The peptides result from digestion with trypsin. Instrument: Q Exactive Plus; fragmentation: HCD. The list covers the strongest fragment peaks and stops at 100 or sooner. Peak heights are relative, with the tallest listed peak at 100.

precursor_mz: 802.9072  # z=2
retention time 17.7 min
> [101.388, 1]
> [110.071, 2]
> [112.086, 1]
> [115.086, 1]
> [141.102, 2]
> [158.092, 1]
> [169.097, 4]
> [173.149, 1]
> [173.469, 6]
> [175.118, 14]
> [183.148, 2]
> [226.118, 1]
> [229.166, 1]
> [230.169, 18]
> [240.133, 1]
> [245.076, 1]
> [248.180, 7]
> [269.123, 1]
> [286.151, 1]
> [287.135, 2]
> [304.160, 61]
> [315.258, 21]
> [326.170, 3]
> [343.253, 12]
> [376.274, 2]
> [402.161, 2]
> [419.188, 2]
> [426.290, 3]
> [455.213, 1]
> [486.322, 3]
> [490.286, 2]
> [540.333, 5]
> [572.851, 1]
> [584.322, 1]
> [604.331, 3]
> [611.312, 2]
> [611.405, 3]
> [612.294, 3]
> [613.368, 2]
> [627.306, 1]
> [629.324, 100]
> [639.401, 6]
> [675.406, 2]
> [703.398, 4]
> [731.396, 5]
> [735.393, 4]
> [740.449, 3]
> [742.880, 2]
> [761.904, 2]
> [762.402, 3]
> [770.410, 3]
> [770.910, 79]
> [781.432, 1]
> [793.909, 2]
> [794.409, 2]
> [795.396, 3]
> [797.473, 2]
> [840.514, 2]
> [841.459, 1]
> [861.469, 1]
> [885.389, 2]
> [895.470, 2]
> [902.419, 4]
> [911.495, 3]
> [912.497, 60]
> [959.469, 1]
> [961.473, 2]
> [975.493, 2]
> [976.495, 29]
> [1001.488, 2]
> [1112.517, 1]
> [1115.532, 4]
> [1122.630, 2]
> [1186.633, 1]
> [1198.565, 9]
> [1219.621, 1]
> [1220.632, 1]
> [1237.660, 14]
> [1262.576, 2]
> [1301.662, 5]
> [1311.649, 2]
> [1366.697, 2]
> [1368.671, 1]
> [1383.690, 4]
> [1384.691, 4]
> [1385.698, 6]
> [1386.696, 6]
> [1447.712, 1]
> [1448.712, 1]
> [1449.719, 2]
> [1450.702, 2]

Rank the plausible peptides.
(tmt)-IM(ox)NVTGDPIDER [99%]

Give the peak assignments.
629.324 (y5), 770.910 (prec-CH4SO++), 304.160 (y2), 912.497 (b7-CH4SO), 976.495 (b7), 315.258 (a1), 230.169 (tag ion), 1237.660 (b10-CH4SO), 175.118 (y1), 343.253 (b1), 1198.565 (y11-CH4SO), 639.401 (b4-CH4SO), 540.333 (b3-CH4SO), 1301.662 (b10), 902.419 (y8), 1115.532 (y10), 703.398 (b4), 740.449 (b5-CH4SO), 426.290 (b2-CH4SO), 612.294 (y5-NH3), 326.170 (int(DPI)), 604.331 (b3), 402.161 (y3-NH3), 1122.630 (b9-CH4SO), 490.286 (b2), 287.135 (y2-NH3), 1001.488 (y9), 797.473 (b6-CH4SO), 885.389 (y8-NH3), 794.409 (prec-H2O++ iso1), 1262.576 (y11), 793.909 (prec-H2O++), 611.312 (y5-H2O), 675.406 (a4), 419.188 (y3), 1366.697 (b11-CH4SO), 959.469 (b7-NH3), 286.151 (y2-H2O), 158.092 (y1-NH3), 455.213 (int(PIDE)), 245.076 (int(DE)), 861.469 (b6), 112.086 (Imm-R-NH3), 1186.633 (b9)

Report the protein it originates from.
ATP synthase subunit beta (CTHT_0006240, G0RYC9, Chaetomium thermophilum), residues 137 to 148.

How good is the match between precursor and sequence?
The deviation from the calculated m/z of 802.9112 is -5.0 ppm.